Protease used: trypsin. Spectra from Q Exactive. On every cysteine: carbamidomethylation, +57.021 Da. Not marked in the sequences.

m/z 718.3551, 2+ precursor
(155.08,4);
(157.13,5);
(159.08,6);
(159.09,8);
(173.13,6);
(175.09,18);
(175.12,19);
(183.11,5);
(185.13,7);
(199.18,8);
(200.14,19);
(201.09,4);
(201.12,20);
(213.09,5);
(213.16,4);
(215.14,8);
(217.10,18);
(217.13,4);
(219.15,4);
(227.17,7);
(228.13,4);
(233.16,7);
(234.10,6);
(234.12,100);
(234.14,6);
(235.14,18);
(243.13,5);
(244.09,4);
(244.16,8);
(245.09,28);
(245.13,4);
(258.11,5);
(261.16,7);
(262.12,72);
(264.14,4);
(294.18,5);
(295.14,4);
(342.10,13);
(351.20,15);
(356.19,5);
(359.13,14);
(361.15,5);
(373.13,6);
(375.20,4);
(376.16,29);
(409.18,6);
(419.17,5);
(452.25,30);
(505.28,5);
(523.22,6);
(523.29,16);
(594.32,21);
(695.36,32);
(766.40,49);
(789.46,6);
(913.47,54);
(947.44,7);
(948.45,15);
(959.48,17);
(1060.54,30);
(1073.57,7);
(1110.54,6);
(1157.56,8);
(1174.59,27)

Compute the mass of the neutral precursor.
In daltons, 1434.696, from (m/z − 1.00728) × 2.

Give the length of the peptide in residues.
Its length is 13 residues.

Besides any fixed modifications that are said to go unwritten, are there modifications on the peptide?
No modifications to list.

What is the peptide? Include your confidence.
NFNFFATAATGFK - 0.99

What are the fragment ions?
234.12 a2+
262.12 b2+
913.47 y9+
766.40 y8+
695.36 y7+
1060.54 y10+
452.25 y4+
376.16 b3+
245.09 b2-NH3+
1174.59 y11+
594.32 y6+
523.29 y5+
351.20 y3+
359.13 b3-NH3+
1157.56 y11-NH3+
409.18 int FNF
159.08 int TG
523.22 b4+
294.18 y2+
505.28 y5-H2O+
295.14 int FF
375.20 y8-NH3++

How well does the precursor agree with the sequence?
Computed m/z 718.3539, giving +1.7 ppm error.

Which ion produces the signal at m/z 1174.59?
It is y11+ at m/z 1174.59: the last 11 residues (NFFATAATGFK), charge 1+.

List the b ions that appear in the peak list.
b2, b3 and b4.

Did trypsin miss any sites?
No, none.